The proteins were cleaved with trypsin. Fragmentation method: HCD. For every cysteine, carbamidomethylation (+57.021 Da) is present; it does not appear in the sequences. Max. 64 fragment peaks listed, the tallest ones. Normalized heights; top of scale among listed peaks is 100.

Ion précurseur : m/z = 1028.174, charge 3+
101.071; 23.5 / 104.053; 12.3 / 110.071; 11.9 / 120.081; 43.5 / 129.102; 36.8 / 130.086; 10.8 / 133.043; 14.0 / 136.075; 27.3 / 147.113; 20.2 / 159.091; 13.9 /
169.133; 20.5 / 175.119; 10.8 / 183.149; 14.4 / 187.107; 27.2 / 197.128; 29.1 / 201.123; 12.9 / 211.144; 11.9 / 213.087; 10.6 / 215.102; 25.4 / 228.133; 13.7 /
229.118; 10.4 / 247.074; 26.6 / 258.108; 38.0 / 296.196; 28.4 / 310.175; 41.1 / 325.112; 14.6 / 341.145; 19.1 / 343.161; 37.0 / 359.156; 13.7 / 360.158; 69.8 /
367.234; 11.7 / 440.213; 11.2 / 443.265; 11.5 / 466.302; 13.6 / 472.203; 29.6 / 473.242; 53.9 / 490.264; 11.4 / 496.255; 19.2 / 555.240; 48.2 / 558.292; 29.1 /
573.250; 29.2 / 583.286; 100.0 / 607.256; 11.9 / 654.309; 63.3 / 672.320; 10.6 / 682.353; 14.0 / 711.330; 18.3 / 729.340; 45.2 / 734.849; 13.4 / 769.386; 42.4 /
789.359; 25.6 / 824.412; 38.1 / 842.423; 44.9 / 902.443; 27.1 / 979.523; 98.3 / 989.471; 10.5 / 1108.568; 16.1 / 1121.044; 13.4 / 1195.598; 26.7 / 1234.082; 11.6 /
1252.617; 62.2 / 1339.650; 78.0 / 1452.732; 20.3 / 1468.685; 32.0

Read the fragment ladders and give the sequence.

Precursor m/z 1028.174 at 3+ works out to 3081.500 Da neutral mass.

y series read C-terminus first; origin at water plus a proton (19.018):
y1 147.113: +128.095 = K
y2 310.175: +163.062 = Y
y3 496.255: +186.080 = W
y4 583.286: +87.031 = S
y5 682.353: +99.067 = V
y6 769.386: +87.033 = S
y8 979.523: +210.137 = tentatively L/I + P, order unknown
y9 1108.568: +129.045 = E
y10 1195.598: +87.030 = S
y11 1252.617: +57.019 = G
y12 1339.650: +87.033 = S
y13 1452.732: +113.082 = L/I
From: last y ion; to: whole peptide (MH+); difference: 1629.78 = residues left unassigned

b-ion ladder, read starting at the N-terminus, from a single proton (1.007):
b2 215.102: +214.095 = tentatively D + V, order unknown
b3 343.161: +128.059 = Q
b4 472.203: +129.042 = E
b5 573.250: +101.047 = T
b6 672.320: +99.070 = V
b7 729.340: +57.020 = G
b8 842.423: +113.083 = L/I

Across the two ladders, b 842.423 to the complement of y 1452.732: 788.36 = residues left unassigned

These steps get as far as [214.095]QETVGL[788.36]LSGSE[210.137]SVSWYK, leaving the gaps open. L stands for leucine or isoleucine, which have the same mass.

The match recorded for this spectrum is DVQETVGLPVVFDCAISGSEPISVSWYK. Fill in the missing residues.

214.095 Da is DV, whose residues add up to 214.095.
788.36 Da is PVVFDC(+57.02)A, whose residues add up to 788.353.
210.137 Da is PI, whose residues add up to 210.137.
Total: 3081.501 Da calculated, 3081.500 Da from the precursor.

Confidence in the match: 99%
Peaks accounted for:
583.286 → y4
979.523 → y8
1339.650 → y12
654.309 → b6-H2O
1252.617 → y11
555.240 → b5-H2O
729.340 → b7
842.423 → b8
120.081 → imm(F)
769.386 → y6
310.175 → y2
824.412 → b8-H2O
258.108 → int(QE)
343.161 → b3
129.102 → y1-H2O
472.203 → b4
573.250 → b5
197.128 → int(PV)
558.292 → int(PVVFD)
296.196 → int(PVV)
136.075 → imm(Y)
187.107 → a2
1195.598 → y10
215.102 → b2
101.071 → imm(Q)
169.133 → int(PV-CO)
1452.732 → y13
147.113 → y1
496.255 → y3
341.145 → int(QET-H2O)
711.330 → b7-H2O
1108.568 → y9
183.149 → int(LP-CO)
682.353 → y5
133.043 → imm(C(cam))
159.091 → imm(W)
359.156 → int(QET)
228.133 → int(VQ)
1121.044 → y20(2+)
201.123 → int(TV)
211.144 → int(LP)
367.234 → int(VGLP)
443.265 → int(PVVF)
490.264 → y8(2+)
130.086 → y1-NH3
672.320 → b6